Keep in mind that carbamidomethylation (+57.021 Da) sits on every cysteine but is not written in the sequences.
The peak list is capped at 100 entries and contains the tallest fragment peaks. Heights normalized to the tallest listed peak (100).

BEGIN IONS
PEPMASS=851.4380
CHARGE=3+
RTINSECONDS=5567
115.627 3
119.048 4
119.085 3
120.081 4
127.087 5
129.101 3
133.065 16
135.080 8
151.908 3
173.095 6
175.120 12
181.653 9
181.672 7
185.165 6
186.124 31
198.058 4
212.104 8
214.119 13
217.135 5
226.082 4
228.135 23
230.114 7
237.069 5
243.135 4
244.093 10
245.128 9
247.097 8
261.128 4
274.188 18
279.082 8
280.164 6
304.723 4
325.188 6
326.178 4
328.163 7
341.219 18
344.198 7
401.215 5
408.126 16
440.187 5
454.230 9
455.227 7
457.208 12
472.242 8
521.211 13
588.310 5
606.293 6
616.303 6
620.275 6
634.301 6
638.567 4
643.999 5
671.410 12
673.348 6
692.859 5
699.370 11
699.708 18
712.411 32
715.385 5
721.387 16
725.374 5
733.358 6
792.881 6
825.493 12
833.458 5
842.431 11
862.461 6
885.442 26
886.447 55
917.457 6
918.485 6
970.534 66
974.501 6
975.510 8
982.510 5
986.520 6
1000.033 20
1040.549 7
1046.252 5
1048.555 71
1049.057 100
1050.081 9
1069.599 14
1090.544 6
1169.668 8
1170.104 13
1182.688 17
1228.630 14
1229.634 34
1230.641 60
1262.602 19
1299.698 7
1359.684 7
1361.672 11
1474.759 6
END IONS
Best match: NVNEPPEIVDFESEKLPAGQAIR - 90%
Elemental formula: C112H178N30O38 | Calculated monoisotopic mass: 2551.2918 Da | Mass error: +0.1 ppm | Protein: Probable fatty-acid-AMP ligase FadD24 (Fatty-acid-AMP synthetase) (Fatty-acid-AMP synthase) (fadD24, O53903) | Residues: 347-369 | Measured neutral mass: 2551.292 Da | Residues whose order the peaks leave open: N1-V2, P6-E12, S13-K15, P17-I22
Peak labels:
* 1049.057 = y19^2+i
* 1048.555 = y19^2
* 712.411 = y7
* 186.124 = a2
* 1000.033 = y18^2
* 214.119 = b2
* 1170.104 = y21^2
* 457.208 = b4
* 175.120 = y1
* 825.493 = y8
* 1169.668 = y11
* 328.163 = b3
* 974.501 = b9-H2O
* 120.081 = F immonium

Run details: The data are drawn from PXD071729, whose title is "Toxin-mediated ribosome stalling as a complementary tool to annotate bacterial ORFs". Source species: Mycobacterium tuberculosis H37Rv. Protein digestion was performed with trypsin. What were the spectra measured on? Orbitrap Eclipse.